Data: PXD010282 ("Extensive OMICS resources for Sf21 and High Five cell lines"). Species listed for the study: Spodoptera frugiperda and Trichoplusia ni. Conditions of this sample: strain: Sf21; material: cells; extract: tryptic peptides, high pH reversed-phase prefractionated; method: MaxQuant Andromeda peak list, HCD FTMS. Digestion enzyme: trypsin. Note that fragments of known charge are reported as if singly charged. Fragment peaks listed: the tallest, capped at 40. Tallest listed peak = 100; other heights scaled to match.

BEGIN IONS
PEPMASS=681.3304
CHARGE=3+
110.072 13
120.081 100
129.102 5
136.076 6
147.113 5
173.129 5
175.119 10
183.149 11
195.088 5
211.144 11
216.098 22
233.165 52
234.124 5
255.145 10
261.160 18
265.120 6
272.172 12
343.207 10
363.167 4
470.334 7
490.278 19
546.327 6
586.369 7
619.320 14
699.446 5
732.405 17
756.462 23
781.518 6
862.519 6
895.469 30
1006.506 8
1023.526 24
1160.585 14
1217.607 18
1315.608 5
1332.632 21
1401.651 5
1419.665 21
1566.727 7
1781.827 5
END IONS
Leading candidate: FLTNFSN(+0.98)GHQYLEFAPR
Confidence: near certain, 98%
Modifications: deamidation on N7
Elemental formula: C95H132N24O27
Monoisotopic mass: 2040.9694 Da
Precursor error: -0.0 ppm
Bond coverage: 14 of 16
Assigned peaks:
ion	m/z
immonium F	120.081
a2	233.165
y7	895.469
y8	1023.526
int(TN)	216.098
y12	1419.665
y11	1332.632
y4	490.278
b2	261.160
y10	1217.607
y6	732.405
y5	619.320
y9	1160.585
immonium H	110.072
y2	272.172
y1	175.119
y2-NH3	255.145
y3	343.207
y8-NH3	1006.506
y13	1566.727
immonium Y	136.076
y12-H2O	1401.651
y11-NH3	1315.608
y15	1781.827
int(GH)	195.088
int(TNF)	363.167